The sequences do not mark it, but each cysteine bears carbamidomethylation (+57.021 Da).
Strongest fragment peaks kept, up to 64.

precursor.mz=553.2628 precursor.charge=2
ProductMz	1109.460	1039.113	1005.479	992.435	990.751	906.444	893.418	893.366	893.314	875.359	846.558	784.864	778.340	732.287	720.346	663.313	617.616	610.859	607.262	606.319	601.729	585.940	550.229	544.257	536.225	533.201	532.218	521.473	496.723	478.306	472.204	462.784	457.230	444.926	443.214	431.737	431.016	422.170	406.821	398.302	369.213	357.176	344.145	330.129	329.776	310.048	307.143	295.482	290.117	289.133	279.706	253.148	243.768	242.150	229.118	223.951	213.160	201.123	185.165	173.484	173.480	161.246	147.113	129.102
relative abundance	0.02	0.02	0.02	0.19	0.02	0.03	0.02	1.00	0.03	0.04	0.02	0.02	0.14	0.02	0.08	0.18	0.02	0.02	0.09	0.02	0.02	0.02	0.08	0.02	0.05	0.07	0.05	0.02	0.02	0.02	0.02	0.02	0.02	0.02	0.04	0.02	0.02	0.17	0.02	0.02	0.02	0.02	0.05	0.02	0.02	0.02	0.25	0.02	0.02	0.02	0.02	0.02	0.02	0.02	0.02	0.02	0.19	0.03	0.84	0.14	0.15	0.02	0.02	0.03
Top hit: LVDDLQDCK, high, 99%
Mods: only the fixed ones
Calculated mass: 1104.5121 Da
Protein: Uncharacterized protein (CHLRE_14g623000v5, A0A2K3CY49)
Position in protein: 145-153
Species: Chlamydomonas reinhardtii
Stretches of unproven order: none
Ion assignments: y(7) at 893.37, a(2) at 185.17, y(2) at 307.14, y(8) at 992.44, b(2) at 213.16, y(5) at 663.31, y(3) at 422.17, y(6) at 778.34, y(4) at 550.23, y(4)-NH3 at 533.20, int DDL at 344.15, y(4)-H2O at 532.22, b(4) at 443.21, y(7)-H2O at 875.36, y(1)-H2O at 129.10, int DL-CO at 201.12, y(2)-H2O at 289.13, prec-H2O^2 at 544.26, int DDLQ at 472.20, int DLQ at 357.18, int VDD at 330.13, y(8)^2 at 496.72, int LQ at 242.15, y(1) at 147.11, y(2)-NH3 at 290.12, int DL at 229.12

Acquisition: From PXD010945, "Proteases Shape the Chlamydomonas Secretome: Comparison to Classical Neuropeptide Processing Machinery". Source organism: Chlamydomonas reinhardtii. Soluble mating secretome separated by SDS-PAGE, gel slices in-gel digested with trypsin; nanoUPLC C18 reversed-phase, 3-35% acetonitrile gradient, Orbitrap Fusion DDA; Mascot search. Recorded for this sample: material: soluble secretome of mating gametes; extract: SDS-PAGE gel slice, tryptic digest. The sample was digested using trypsin. The measurements used Orbitrap Fusion as the mass spectrometer and HCD for fragmentation.